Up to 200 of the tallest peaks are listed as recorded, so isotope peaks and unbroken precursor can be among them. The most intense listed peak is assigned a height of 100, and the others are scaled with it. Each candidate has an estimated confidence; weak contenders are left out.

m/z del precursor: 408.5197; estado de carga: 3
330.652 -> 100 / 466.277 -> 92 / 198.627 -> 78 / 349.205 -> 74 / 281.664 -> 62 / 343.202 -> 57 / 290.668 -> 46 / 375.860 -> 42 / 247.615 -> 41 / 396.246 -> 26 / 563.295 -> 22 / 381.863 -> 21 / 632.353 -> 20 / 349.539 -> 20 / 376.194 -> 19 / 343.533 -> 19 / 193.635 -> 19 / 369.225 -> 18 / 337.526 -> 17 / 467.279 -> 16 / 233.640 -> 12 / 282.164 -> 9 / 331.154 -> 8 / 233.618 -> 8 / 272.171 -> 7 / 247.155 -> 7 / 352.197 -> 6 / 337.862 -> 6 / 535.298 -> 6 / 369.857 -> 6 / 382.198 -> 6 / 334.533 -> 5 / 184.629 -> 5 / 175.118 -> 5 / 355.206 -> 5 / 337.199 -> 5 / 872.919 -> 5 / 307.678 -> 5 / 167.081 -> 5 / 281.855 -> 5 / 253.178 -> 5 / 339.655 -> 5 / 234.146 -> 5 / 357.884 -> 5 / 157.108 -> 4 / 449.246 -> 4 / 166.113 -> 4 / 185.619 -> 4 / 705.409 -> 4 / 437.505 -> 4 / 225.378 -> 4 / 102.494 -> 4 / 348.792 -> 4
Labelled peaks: [(330.652, "b5-98^2+"), (466.277, "y4"), (198.627, "b3-98^2+"), (375.860, "precursor-98^3+"), (247.615, "b3^2+"), (396.246, "b3-98"), (632.353, "y6-98"), (376.194, "precursor-98^3+ isotope"), (369.225, "y3"), (467.279, "y4 isotope"), (233.640, "y4^2+"), (331.154, "b5-98^2+ isotope"), (272.171, "y2"), (247.155, "b4-98^2+"), (352.197, "y3-17"), (535.298, "y5-98"), (175.118, "y1"), (157.108, "b2^2+"), (449.246, "y4-17")]
Sequence: RRT[+79.9663]PS[+79.9663]PPPR (0.99)
Modified residues: phosphorylation on T3 and phosphorylation on S5
Intensity explained: 52%
Cleavages seen: 6 of 8
From protein: Serine/arginine repetitive matrix protein 1 (SRRM1, Q8IYB3)
Location: 579-587
Measured neutral mass: 1222.537 Da
Residues whose order the peaks leave open: P4-S5

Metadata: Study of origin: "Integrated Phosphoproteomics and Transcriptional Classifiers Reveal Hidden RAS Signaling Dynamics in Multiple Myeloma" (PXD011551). Sampled organism(s): Homo sapiens. Sample details: health: multiple myeloma; strain: MM.1S; extract: phosphopeptide enrichment (Fe3+-IMAC). Digestion protease: trypsin. Measured on Q Exactive Plus (HCD).